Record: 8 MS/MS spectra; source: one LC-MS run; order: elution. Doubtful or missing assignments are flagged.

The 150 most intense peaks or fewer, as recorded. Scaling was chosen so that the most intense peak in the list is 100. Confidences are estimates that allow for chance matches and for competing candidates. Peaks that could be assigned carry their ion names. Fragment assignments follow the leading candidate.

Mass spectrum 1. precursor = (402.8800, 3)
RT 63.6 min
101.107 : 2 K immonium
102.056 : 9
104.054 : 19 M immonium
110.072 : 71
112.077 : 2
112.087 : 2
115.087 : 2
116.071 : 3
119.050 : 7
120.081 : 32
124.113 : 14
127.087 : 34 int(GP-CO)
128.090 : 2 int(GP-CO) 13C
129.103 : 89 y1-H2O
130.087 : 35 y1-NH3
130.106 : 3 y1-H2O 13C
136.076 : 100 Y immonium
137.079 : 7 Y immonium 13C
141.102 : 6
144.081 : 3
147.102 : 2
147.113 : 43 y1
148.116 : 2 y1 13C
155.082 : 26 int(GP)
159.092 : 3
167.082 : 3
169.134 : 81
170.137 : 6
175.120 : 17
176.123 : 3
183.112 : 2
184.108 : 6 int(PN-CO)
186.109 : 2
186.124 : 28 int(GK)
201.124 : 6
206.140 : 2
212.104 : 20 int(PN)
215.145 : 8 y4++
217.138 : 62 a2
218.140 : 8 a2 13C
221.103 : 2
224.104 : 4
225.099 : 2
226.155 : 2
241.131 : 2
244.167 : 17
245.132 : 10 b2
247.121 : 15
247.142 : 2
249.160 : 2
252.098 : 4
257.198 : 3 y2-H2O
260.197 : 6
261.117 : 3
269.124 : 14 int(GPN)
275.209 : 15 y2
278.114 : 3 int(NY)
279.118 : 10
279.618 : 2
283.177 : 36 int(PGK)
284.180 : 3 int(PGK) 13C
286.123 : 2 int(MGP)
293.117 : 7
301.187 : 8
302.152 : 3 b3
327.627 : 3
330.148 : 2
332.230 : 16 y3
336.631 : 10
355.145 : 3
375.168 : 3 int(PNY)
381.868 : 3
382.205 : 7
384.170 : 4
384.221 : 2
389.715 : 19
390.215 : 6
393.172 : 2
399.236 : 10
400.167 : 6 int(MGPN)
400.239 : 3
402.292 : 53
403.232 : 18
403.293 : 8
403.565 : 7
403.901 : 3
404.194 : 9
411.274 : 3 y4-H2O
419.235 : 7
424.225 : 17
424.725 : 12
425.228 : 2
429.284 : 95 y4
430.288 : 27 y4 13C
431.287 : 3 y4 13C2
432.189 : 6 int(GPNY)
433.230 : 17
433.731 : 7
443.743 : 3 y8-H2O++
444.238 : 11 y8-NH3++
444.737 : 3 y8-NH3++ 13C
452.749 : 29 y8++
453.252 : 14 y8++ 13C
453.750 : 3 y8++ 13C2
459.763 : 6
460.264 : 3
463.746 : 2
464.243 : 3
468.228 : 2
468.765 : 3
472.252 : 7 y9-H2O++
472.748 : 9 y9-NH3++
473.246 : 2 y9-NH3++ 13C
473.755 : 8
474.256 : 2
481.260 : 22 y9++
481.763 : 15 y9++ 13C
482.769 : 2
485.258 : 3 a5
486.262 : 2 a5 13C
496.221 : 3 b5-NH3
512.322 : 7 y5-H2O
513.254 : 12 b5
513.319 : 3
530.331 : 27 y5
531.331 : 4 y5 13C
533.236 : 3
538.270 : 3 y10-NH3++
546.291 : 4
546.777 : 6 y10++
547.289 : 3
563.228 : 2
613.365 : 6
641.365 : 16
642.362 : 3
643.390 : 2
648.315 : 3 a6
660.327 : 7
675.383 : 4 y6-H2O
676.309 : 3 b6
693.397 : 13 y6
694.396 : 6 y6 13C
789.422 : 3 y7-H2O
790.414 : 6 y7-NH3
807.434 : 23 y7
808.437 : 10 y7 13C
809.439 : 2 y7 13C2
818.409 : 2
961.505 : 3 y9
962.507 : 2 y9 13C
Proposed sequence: IMGPNYTPGKK selected as M+1 (good)

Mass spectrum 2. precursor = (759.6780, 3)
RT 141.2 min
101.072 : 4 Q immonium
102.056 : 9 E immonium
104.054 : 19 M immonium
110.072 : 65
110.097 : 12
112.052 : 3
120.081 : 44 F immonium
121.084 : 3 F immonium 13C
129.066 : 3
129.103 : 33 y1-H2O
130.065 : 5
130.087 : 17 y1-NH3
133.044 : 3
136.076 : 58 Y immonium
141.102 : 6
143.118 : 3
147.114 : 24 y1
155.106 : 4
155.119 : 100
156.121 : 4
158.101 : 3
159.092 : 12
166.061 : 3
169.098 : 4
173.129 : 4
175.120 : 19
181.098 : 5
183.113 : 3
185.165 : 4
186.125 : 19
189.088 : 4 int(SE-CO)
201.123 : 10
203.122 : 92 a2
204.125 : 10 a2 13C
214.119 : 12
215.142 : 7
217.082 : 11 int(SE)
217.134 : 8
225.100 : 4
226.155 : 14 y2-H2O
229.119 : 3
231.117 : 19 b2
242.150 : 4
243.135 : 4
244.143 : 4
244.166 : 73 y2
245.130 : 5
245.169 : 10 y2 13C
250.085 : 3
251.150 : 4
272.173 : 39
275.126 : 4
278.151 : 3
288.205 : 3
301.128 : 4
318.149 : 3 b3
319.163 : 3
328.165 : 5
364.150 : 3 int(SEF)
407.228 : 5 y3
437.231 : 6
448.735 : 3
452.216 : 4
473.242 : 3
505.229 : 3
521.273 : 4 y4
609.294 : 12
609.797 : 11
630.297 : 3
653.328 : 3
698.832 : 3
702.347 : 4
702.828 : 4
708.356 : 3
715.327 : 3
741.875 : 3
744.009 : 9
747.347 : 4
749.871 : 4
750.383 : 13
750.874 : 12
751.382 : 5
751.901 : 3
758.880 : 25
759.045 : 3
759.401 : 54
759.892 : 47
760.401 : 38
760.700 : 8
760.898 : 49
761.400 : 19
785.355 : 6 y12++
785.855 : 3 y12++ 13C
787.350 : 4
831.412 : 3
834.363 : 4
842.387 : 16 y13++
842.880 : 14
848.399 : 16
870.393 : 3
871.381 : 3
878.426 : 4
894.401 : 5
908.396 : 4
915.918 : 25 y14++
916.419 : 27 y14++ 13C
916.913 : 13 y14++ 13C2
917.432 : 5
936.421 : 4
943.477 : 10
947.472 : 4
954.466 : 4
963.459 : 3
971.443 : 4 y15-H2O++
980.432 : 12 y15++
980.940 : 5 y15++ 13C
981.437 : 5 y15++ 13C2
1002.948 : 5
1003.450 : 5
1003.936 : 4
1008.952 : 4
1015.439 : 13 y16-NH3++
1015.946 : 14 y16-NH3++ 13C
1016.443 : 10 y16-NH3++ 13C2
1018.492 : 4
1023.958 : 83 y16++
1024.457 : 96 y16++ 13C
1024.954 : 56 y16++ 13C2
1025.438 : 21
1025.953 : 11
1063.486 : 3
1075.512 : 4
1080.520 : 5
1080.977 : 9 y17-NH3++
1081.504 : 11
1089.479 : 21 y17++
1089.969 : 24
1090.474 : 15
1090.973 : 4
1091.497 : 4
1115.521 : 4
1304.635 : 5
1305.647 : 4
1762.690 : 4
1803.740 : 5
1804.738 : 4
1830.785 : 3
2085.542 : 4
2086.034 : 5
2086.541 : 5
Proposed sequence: VMSEFNN(+0.98)NFRQQMENYPK (speculative); VMSEFNNNFRQQ(+0.98)MENYPK (speculative); VMSEFNNNFRQ(+0.98)QMENYPK (speculative); VMSEFNNN(+0.98)FRQQMENYPK (speculative)
The fragments leave the site open.

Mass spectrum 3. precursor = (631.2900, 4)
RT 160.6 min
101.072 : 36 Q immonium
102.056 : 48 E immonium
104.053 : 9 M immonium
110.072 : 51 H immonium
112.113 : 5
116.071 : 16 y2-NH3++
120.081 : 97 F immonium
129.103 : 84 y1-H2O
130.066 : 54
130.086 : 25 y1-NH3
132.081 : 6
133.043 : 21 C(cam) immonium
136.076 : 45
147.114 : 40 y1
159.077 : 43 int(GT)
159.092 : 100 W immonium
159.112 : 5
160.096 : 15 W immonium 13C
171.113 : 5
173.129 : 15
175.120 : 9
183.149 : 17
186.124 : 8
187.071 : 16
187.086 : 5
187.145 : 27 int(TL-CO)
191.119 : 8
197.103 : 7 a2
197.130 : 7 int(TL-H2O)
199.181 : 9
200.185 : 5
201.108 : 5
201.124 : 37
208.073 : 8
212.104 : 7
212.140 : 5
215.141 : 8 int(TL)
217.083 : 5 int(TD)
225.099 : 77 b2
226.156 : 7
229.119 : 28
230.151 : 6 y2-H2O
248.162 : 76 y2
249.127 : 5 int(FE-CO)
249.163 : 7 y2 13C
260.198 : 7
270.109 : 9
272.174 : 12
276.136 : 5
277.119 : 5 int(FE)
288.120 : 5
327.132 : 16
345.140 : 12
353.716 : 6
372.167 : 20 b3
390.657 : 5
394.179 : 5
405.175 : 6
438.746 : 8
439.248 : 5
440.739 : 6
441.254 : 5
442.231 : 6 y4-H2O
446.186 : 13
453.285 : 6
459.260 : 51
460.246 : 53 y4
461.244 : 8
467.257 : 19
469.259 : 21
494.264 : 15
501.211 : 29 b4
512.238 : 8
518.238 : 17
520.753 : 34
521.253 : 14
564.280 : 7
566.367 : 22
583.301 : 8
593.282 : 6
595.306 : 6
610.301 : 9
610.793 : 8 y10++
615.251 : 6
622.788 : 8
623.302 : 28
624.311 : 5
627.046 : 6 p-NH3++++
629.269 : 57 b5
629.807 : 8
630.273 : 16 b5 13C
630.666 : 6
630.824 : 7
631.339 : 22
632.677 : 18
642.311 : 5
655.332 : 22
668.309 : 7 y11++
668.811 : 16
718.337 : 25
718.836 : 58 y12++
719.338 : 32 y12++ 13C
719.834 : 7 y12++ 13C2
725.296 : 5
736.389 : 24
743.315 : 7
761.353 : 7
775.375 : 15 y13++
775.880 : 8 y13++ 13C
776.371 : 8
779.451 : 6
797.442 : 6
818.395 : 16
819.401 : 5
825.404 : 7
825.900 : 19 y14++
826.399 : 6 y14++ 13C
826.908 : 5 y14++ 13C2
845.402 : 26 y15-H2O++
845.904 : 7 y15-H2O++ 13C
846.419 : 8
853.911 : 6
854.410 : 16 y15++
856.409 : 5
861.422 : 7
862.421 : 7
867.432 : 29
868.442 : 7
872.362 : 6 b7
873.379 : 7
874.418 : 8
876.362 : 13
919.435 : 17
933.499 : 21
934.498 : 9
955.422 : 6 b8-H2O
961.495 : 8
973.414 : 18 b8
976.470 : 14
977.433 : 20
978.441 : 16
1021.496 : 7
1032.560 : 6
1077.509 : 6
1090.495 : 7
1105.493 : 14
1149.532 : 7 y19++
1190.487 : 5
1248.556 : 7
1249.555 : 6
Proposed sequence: SHFEQWGTLTDC(+57.02)VVMRDPN(+0.98)TK (firm)

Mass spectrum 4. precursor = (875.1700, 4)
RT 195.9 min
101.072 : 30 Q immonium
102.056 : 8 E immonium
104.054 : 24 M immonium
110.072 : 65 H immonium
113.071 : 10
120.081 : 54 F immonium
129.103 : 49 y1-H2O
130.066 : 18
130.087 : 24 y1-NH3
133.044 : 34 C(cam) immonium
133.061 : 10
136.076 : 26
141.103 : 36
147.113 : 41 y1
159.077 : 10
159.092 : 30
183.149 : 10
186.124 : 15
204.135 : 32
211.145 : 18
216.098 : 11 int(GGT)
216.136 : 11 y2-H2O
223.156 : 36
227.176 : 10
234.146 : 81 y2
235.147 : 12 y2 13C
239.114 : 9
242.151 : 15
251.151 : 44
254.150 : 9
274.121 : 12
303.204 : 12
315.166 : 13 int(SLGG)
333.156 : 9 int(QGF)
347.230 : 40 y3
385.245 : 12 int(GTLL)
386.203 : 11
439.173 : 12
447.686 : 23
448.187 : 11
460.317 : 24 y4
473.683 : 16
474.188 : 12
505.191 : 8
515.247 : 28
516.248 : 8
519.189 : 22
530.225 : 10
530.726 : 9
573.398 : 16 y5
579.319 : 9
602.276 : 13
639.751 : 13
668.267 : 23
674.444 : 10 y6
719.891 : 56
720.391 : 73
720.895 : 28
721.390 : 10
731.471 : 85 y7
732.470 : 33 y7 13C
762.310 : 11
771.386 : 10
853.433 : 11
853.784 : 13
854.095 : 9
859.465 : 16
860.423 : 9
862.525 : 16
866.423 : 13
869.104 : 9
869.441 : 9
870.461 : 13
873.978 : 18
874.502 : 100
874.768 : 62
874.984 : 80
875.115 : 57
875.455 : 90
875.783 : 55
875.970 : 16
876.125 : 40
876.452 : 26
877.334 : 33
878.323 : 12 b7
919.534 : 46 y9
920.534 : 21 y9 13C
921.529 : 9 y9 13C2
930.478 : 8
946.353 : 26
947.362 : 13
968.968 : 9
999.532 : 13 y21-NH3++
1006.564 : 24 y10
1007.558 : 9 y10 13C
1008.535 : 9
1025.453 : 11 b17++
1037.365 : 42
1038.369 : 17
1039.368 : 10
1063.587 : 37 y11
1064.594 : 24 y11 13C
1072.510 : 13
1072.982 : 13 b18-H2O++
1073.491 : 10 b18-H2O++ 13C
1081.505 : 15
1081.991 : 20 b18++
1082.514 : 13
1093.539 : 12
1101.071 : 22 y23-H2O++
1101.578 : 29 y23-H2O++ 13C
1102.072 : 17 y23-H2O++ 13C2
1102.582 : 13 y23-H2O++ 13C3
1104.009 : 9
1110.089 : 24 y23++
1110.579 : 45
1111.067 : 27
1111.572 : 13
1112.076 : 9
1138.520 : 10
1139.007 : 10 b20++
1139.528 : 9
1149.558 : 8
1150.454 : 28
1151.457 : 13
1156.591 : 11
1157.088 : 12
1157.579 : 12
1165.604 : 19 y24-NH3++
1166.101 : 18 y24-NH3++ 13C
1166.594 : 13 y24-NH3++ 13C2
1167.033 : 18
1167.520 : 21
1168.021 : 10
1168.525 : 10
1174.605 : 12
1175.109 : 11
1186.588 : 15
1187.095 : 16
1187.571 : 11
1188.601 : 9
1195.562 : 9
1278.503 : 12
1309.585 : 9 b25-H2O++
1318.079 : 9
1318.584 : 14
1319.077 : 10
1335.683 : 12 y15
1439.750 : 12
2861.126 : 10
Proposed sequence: (+42.01)-KESESC(+57.02)DC(+57.02)LQGFQLTHSLGGGTGSGMGTLLISK (good)

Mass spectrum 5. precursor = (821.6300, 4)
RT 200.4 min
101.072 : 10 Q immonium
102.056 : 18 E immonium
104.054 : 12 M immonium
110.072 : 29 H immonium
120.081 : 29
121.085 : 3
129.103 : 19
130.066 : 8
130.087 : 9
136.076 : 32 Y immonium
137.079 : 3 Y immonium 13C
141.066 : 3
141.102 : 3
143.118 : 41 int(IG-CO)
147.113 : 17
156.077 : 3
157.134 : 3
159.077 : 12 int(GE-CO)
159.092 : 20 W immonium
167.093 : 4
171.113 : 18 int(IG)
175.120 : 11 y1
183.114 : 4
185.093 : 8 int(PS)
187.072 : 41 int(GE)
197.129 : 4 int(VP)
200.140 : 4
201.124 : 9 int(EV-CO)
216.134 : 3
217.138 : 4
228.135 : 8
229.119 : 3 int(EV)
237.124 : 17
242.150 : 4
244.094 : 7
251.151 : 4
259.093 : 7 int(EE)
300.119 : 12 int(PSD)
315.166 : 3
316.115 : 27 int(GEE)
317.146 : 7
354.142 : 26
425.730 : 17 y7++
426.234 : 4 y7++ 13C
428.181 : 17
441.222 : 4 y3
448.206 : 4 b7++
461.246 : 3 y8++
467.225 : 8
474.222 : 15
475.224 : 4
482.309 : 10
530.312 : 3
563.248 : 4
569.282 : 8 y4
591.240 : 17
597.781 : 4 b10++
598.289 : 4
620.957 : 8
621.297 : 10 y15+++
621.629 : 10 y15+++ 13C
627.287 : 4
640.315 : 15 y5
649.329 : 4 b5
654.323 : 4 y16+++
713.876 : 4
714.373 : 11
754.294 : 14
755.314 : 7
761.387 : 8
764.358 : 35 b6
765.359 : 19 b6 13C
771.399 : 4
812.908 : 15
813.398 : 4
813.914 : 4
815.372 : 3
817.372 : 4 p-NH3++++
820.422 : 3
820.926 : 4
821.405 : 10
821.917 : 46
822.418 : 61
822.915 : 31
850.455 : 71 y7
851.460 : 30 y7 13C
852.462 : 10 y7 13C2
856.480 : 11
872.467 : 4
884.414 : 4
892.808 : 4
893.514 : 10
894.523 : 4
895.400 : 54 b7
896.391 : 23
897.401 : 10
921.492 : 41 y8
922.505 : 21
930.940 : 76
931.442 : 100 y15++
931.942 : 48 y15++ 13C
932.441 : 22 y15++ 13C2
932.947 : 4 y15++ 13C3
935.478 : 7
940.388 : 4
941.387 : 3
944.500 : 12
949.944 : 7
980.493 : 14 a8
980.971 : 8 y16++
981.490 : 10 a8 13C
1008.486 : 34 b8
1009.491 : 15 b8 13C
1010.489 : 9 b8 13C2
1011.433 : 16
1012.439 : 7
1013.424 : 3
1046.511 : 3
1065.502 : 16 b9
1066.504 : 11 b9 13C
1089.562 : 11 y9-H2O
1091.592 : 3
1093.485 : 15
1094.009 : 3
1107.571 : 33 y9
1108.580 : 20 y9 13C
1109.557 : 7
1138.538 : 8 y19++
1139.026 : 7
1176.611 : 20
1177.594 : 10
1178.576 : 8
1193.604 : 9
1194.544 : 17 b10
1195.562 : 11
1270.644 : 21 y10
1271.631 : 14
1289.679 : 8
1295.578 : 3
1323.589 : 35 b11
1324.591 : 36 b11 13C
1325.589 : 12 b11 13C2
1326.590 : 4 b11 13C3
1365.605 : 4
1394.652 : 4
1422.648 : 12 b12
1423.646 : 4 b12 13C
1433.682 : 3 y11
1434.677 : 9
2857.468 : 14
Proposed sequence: LRSYEDMIGEEVPSDQ(+0.98)YYWAPLAQHER (good); LRSYEDMIGEEVPSDQYYWAPLAQHER selected as M+1 (speculative)
The extra dalton could be deamidation or an isotope peak.

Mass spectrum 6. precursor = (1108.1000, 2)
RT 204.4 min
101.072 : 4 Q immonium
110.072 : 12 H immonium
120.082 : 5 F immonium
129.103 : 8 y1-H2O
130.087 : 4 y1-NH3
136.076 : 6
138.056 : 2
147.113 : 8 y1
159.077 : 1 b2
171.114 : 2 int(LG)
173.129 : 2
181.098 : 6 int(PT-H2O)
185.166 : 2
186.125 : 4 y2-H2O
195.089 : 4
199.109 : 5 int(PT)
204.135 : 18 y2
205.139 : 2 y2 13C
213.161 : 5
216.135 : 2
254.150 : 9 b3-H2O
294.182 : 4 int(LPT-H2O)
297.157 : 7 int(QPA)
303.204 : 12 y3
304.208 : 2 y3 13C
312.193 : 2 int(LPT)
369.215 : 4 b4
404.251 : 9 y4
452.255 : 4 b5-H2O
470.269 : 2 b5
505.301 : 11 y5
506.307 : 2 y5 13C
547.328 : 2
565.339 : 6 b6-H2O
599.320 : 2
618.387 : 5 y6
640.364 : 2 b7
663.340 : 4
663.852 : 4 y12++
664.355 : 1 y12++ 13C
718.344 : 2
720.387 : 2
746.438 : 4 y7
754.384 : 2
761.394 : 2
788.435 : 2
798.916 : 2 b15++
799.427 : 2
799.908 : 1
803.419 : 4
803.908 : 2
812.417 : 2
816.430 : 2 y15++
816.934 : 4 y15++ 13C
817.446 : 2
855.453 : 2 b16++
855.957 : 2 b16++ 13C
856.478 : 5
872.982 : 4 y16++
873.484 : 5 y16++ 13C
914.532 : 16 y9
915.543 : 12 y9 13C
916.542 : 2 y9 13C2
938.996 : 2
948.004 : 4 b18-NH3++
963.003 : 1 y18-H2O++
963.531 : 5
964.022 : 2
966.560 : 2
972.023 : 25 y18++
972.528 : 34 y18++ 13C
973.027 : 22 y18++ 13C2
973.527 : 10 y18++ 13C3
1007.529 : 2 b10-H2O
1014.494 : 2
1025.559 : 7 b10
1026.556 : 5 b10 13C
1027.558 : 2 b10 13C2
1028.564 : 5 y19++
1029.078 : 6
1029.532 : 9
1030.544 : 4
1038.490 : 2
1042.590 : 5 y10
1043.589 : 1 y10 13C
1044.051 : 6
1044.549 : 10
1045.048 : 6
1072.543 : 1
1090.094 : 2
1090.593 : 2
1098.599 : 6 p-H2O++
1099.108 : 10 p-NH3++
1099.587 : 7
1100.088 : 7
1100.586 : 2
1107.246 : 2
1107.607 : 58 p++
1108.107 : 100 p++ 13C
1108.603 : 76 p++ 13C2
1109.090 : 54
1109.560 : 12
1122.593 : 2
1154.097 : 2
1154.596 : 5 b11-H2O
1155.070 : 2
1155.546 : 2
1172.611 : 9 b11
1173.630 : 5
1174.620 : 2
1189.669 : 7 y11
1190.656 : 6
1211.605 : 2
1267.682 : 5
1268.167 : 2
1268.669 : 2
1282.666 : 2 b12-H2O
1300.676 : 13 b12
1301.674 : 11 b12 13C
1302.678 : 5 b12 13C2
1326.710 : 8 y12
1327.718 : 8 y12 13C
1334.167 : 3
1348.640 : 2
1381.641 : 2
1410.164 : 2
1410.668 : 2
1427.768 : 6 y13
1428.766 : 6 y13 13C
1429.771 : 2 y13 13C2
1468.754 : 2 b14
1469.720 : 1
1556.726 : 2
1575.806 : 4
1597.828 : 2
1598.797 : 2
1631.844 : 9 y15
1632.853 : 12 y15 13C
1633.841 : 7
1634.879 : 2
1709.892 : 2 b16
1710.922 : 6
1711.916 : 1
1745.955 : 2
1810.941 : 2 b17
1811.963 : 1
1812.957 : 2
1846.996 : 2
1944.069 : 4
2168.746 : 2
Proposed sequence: ASLPTLGFTHFQPAQLTTVGK selected as M+1 (good)

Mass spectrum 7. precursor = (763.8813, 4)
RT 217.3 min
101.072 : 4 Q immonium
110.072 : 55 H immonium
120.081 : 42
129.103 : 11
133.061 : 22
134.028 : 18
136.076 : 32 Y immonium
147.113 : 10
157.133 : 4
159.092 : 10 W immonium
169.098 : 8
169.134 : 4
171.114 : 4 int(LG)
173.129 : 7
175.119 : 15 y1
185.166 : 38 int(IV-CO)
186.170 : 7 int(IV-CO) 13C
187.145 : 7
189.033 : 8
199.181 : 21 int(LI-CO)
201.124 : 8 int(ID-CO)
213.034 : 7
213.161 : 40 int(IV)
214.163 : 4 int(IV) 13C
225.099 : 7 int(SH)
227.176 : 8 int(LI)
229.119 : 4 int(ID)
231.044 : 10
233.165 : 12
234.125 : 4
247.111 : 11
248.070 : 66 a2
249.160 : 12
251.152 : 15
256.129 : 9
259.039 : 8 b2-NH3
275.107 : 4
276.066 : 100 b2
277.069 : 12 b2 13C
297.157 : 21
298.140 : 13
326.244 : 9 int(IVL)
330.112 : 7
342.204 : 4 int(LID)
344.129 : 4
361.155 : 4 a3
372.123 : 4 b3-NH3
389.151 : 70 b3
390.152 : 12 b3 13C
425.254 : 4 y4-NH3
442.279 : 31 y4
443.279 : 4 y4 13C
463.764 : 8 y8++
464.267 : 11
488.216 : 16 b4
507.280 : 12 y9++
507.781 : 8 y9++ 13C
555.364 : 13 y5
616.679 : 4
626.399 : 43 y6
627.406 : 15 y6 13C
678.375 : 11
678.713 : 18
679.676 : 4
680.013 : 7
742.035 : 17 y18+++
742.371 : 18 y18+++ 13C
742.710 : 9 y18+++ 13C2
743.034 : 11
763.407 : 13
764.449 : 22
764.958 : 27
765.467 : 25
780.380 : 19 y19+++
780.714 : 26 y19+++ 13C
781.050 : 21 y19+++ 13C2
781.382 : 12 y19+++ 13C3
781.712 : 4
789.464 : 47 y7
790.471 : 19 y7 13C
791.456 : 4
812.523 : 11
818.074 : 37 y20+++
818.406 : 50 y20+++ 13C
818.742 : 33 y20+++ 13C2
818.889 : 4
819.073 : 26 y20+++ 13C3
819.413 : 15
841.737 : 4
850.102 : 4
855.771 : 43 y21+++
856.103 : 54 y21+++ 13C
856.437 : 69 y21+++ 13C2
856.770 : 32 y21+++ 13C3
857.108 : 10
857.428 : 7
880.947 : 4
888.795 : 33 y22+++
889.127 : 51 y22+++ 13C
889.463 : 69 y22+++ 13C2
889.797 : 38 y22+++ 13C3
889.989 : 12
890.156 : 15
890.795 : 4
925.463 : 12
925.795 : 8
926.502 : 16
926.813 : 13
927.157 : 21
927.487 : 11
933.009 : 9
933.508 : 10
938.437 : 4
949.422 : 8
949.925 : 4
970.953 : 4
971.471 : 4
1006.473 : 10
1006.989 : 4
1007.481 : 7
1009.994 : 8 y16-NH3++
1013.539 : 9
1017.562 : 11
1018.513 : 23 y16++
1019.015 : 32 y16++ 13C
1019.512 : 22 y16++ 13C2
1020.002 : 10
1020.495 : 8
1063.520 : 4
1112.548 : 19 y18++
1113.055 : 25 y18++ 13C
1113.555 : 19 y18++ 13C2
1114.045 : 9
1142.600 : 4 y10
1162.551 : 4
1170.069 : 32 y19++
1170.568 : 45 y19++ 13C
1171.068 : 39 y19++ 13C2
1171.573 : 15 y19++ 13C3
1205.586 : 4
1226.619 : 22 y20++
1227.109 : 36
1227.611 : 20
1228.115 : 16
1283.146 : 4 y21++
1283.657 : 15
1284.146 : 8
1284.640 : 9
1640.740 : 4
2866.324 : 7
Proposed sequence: N(+0.98)C(+57.02)IVLIDSTPYRQWYESHYALPLGR (firm)

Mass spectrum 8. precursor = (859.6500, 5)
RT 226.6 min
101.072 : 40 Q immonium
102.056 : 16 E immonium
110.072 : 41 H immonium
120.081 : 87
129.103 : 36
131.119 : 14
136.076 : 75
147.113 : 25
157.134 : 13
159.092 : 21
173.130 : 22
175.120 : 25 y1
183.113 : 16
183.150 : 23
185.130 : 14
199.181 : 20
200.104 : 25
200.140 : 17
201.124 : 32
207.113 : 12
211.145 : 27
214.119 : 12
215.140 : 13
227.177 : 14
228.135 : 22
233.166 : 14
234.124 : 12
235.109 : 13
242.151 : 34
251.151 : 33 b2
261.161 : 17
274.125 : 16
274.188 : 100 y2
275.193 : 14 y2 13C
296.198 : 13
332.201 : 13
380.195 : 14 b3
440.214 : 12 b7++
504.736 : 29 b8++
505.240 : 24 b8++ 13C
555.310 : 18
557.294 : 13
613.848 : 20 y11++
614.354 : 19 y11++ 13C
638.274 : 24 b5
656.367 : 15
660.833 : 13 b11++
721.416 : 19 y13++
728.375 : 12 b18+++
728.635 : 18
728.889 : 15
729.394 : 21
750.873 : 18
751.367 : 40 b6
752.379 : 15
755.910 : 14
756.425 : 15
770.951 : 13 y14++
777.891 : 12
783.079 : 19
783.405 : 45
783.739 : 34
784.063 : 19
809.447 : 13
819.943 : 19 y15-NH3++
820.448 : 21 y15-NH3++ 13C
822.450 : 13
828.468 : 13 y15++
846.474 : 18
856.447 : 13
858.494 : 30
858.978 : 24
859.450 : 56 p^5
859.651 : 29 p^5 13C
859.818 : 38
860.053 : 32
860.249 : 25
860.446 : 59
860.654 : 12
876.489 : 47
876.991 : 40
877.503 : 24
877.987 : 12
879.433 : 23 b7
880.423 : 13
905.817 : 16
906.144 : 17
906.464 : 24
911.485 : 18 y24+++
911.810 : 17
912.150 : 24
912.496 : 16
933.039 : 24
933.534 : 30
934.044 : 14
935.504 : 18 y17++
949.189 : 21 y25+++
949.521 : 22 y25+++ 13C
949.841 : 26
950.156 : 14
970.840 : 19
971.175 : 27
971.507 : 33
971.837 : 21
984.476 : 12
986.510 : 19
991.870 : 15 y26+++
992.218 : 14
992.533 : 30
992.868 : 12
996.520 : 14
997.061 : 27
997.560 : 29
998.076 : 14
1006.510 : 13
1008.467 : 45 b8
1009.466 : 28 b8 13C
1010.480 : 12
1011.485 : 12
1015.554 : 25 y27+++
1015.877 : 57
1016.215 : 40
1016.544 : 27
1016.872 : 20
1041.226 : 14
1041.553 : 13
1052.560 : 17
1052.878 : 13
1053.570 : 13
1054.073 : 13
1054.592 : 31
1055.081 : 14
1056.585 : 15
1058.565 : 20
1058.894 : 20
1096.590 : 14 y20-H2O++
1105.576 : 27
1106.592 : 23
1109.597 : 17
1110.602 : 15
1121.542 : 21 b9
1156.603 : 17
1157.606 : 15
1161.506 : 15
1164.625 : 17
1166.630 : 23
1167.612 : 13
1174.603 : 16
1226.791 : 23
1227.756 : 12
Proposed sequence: LHEEEIQELQAQIQEQHVQIDVDVSKPDLTAALRDVR selected as M+1 (good)

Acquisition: Species: Homo sapiens. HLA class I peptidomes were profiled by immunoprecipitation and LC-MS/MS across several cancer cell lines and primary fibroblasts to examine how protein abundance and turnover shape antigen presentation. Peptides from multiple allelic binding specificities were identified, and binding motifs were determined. Experimental condition: material: cells; extract: HLA class I bound peptides (immunoprecipitation); fraction: SCX fraction 3. Method used for fragmentation: HCD.